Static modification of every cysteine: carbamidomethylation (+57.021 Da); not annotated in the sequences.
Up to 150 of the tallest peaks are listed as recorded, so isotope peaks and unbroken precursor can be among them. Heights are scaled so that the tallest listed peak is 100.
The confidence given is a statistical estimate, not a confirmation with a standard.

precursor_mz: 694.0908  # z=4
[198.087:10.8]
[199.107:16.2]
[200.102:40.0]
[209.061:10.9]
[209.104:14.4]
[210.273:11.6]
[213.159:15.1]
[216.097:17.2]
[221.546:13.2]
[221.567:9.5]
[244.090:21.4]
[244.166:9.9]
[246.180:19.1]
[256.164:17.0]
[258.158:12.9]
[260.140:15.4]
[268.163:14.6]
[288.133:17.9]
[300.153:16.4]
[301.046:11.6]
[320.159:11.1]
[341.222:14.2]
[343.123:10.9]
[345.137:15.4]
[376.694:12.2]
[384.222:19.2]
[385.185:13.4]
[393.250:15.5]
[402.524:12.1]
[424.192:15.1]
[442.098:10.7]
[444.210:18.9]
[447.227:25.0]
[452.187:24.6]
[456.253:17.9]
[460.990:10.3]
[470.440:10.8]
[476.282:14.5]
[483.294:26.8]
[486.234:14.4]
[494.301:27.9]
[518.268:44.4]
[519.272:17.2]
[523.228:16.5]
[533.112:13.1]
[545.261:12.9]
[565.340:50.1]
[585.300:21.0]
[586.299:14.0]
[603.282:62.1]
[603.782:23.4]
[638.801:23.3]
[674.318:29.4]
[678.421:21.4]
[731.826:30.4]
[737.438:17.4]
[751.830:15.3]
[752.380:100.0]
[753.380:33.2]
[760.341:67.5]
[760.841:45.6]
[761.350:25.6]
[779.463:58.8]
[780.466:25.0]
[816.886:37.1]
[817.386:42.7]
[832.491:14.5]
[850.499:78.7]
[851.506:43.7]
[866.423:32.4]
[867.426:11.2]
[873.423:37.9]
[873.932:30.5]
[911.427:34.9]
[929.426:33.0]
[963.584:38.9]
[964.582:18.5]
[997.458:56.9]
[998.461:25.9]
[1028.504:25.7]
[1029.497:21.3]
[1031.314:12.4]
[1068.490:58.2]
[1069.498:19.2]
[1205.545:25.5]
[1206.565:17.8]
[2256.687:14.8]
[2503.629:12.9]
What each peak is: int(SQ-H2O) 198.09 | b2+ 199.11 | int(AH) 209.10 | int(VL) 213.16 | int(SQ) 216.10 | int(DGA) 244.09 | int(TW-CO) 260.14 | int(TW) 288.13 | b3+ 300.15 | int(TDGA) 345.14 | y7++ 376.69 | int(PTW) 385.19 | y11+++ 402.52 | int(HASQ) 424.19 | y4+ 447.23 | b4+ 486.23 | y5+ 518.27 | y5+ isotope 519.27 | b5+ 585.30 | b5+ isotope 586.30 | y11++ 603.28 | y11++ isotope 603.78 | y12++ 638.80 | y13++ 674.32 | y14++ 731.83 | y15-NH3++ 751.83 | y7+ 752.38 | y7+ isotope 753.38 | y15++ 760.34 | y15++ isotope 760.84 | y15++ 2nd isotope 761.35 | y16++ 816.89 | y16++ isotope 817.39 | y8+ 866.42 | y8+ isotope 867.43 | y17++ 873.42 | y17++ isotope 873.93 | b9-H2O+ 911.43 | b9+ 929.43 | y9+ 997.46 | y9+ isotope 998.46 | b10+ 1028.50 | y10+ 1068.49 | y10+ isotope 1069.50 | y11+ 1205.55
Top candidate: TPTWVTDGAVLIGDAAHAMNPHASQGR
Probability: 0.99
Modifications: none; Formula: C119H185N37O38S; Calculated mass: 2772.3402 Da; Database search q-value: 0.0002; Protein: Putative 2-octaprenyl-3-methyl-6-methoxy-1, 4-benzoquinol hydroxylase (NITMOv2_2393, A0A0K2GCY0); Taxon: Nitrospira moscoviensis; Measured neutral mass: 2772.334 Da; Order not shown by the fragments: T1-P2, T6-A9, P21-H22, S24-R27

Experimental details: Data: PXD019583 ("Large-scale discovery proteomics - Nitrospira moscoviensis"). The sample analysed here came from Nitrospira moscoviensis. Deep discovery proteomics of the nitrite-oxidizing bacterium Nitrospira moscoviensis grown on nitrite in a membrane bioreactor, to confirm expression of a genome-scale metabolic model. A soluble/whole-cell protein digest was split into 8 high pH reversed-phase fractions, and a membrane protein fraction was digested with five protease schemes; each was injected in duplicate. The sample: run type: fraction series; strain: M-1; genome: NZ_CP011801.1; material: cells; medium: NOB mineral salts medium with nitrite; setting: membrane bioreactor, steady state; extract: soluble protein fraction, high pH reversed-phase fractionated; fraction: high pH fraction 7. Proteins were subjected to digestion with trypsin. The mass spectrometer was Q Exactive.